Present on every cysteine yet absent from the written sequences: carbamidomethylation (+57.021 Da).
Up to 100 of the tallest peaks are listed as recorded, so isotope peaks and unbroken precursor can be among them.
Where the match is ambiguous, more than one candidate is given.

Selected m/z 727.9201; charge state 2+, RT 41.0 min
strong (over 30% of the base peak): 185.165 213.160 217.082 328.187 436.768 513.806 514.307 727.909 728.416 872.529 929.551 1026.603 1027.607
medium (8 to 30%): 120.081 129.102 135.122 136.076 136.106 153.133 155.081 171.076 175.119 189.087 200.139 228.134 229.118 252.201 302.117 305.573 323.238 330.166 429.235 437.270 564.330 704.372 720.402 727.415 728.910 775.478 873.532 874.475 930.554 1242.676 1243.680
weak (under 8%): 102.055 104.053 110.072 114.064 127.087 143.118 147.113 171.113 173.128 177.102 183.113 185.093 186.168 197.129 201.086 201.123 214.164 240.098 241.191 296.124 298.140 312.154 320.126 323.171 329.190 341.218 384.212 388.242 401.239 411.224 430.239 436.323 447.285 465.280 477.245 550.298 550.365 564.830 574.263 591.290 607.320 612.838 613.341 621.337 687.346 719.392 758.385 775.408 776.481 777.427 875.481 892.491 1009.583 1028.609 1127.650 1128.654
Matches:
1. VLDTPGPPQNLAVK(+6) (almost certain)
Mods: a heavy SILAC label on K14
Chemical formula: C59[13C]6H109N17O20
Theoretical neutral mass: 1453.8236 Da
Error: +1.4 ppm
Explained intensity: 74%
Cleavages seen: 11 of 13
Taxon: Mus musculus
Fragment assignments: y1 at 153.133, y2 at 252.201, y3 at 323.238, y4 at 436.323, y5 at 550.365, y7 at 775.478, y7^2 at 388.242, y8 at 872.529, y8^2 at 436.768, y9 at 929.551, y9^2 at 465.280, y10 at 1026.603, y10^2 at 513.806, y11 at 1127.650, y11^2 at 564.330, y12 at 1242.676, b2 at 213.160, b3 at 328.187, b4 at 429.235, y1-H2O at 135.122, y1-NH3 at 136.106, y10-NH3 at 1009.583, y12-H2O^2 at 612.838, b4-H2O at 411.224, a2 at 185.165, a4 at 401.239, int. PG-CO at 127.087, int. AV-CO at 143.118, int. PG at 155.081, int. AV at 171.113, int. DT-CO at 189.087, int. NL-CO at 200.139, int. LD-CO at 201.123, int. DT at 217.082, int. NL at 228.134, int. LD at 229.118, int. LDT-H2O at 312.154, int. PPQ at 323.171, int. LDT at 330.166, int. PGPPQ at 477.245, int. PPQNL at 550.298, int. PGPPQN at 591.290, int. PPQNLA at 621.337, a2 isotope at 186.168, b2 isotope at 214.164, b3 isotope at 329.190, b4 isotope at 430.239, y8^2 isotope at 437.270, y10^2 isotope at 514.307, y11^2 isotope at 564.830, y12-H2O^2 isotope at 613.341, y7 isotope at 776.481, y8 isotope at 873.532, y9 isotope at 930.554, y10 isotope at 1027.607, y10 2nd isotope at 1028.609, y11 isotope at 1128.654, y12 isotope at 1243.680

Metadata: Source species: Mus musculus. Recorded for this sample: treatment: pulsed SILAC heavy lysine diet. Protease for the digest: trypsin. Ions fragmented via HCD.